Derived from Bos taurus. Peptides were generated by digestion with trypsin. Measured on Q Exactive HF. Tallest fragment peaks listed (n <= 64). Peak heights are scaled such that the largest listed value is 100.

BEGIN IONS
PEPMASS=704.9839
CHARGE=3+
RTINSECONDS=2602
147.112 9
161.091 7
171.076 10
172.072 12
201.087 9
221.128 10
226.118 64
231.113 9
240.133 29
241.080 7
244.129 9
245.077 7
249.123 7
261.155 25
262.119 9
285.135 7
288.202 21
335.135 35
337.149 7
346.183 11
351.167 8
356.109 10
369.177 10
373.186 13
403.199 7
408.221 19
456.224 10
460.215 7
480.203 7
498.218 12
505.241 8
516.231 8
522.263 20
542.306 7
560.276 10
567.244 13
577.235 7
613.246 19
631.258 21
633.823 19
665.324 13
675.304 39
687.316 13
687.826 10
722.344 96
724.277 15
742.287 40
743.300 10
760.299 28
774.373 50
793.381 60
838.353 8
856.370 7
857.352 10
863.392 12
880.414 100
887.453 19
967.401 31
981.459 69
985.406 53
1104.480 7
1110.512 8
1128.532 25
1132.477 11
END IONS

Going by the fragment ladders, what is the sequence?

Since the precursor at m/z 704.9839 has charge 3+, its neutral mass is 2111.930 Da.

The y series is read from the C-terminus and starts from water plus a proton (19.018):
y1 147.112: +128.094 = K
y2 261.155: +114.043 = N
y3 408.221: +147.066 = F
y4 522.263: +114.042 = N
y5 665.324: +143.061 = E(+14.02)
y6 722.344: +57.020 = G
y7 793.381: +71.037 = A
y8 880.414: +87.033 = S
y9 981.459: +101.045 = T
y10 1128.532: +147.073 = F
Gap between the last y ion and the whole peptide (MH+): 984.41 = a gap (residues unknown)

Start at 1.007 (a proton) and follow the b series from the N-terminus:
b(n) 516.231: +515.224 = a gap (residues unknown)
b(n) 631.258: +115.027 = D
b(n) 760.299: +129.041 = E
b(n) 857.352: +97.053 = P
b(n) 985.406: +128.054 = Q
b(n) 1132.477: +147.071 = F

That gives <gap 515.224>DEPQFTSAGE[Methyl]NFNK; these steps do not settle the rest.

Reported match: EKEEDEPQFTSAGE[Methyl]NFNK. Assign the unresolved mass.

The gap of 515.224 is EKEE, calculated 515.223.
The whole peptide comes to 2111.928 Da, against 2111.930 measured.

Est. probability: 0.90
Marked peaks: 147.112 is y1; 201.087 is int. GE[Methyl]; 221.128 is int. FT-CO; 226.118 is int. PQ; 231.113 is int. FT-H2O; 240.133 is b2-H2O; 244.129 is y2-NH3; 245.077 is int. ED; 249.123 is int. FT; 261.155 is y2; 262.119 is int. NF; 369.177 is b3-H2O; 373.186 is int. PQF; 408.221 is y3; 498.218 is b4-H2O; 505.241 is y4-NH3; 516.231 is b4; 522.263 is y4; 613.246 is b5-H2O; 631.258 is b5; 665.324 is y5; 722.344 is y6; 742.287 is b6-H2O; 760.299 is b6; 793.381 is y7; 857.352 is b7; 863.392 is y8-NH3; 880.414 is y8; 967.401 is b8-H2O; 981.459 is y9; 985.406 is b8; 1104.480 is a9; 1110.512 is y10-H2O; 1128.532 is y10; 1132.477 is b9